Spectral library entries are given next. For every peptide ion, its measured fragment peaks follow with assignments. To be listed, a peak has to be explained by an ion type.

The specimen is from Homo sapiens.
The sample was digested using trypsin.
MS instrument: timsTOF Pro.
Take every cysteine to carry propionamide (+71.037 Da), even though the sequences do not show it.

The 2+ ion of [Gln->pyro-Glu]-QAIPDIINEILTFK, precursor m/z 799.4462
* [326.171 18] IPD internal
* [395.226 8] y3
* [439.253 7] IPDI internal
* [470.260 5] IINE internal
* [508.243 12] b5
* [508.317 11] y4
* [553.301 11] PDIIN internal
* [621.325 18] b6
* [621.396 16] y5
* [651.869 100] y11²⁺
* [864.486 30] y7
* [977.482 5] b9
* [977.563 42] y8
* [1090.651 22] y9
* [1205.672 14] y10
* [1302.730 25] y11
Probability correct: 99%

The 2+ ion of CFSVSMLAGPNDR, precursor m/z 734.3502
* [294.132 35] a2
* [322.124 46] b2
* [391.147 44] b3-H2O
* [501.241 40] y4
* [558.264 92] y5
* [629.303 91] y6
* [742.380 67] y7
* [873.424 86] y8
* [960.456 95] y9
* [1059.513 100] y10
* [1146.551 68] y11
Probability correct: 90%